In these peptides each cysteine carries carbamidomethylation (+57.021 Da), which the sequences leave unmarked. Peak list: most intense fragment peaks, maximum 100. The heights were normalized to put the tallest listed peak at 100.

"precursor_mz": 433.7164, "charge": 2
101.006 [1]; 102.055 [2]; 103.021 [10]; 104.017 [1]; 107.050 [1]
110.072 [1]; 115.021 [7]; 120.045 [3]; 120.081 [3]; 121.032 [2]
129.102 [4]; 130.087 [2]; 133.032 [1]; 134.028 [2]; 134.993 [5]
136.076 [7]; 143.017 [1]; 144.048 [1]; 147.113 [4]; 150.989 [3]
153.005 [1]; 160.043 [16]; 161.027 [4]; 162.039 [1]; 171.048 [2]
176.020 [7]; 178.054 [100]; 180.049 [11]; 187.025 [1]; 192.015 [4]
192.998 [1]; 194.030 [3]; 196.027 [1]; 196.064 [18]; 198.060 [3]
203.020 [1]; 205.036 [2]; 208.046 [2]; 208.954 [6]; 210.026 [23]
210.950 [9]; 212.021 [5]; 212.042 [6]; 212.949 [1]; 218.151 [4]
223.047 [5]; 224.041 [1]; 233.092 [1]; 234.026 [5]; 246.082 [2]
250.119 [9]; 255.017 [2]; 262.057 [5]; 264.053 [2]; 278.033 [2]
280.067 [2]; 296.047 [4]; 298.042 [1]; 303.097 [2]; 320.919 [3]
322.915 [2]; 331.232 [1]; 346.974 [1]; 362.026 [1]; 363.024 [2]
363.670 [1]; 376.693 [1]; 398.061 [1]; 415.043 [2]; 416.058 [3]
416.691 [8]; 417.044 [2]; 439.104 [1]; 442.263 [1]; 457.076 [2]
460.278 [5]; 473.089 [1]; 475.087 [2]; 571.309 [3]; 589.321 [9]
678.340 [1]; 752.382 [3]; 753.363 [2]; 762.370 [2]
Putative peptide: NYEEIAK, 0.90
Mods: none
Elemental formula: C38H59N9O14
Monoisotopic mass: 865.4181 Da
Share of listed intensity explained: 14%
Protein: Transmembrane emp24 domain-containing protein 10 (TMED10, P49755)
Position in protein: 134-140
Taxon: Homo sapiens
Order not fixed by the main ion series: none
Peak assignments: immonium E at 102.055; y1-H2O at 129.102; y1-NH3 at 130.087; immonium Y at 136.076; y1 at 147.113; y2 at 218.151; a2 at 250.119; y3 at 331.232; y6(2+) at 376.693; y4-H2O at 442.263; y4 at 460.278; y5-H2O at 571.309; y5 at 589.321; y6 at 752.382

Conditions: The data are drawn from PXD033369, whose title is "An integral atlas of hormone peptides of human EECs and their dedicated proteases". Sampled organism(s): Homo sapiens. Protease used: trypsin. These spectra were measured on Orbitrap Exploris 480.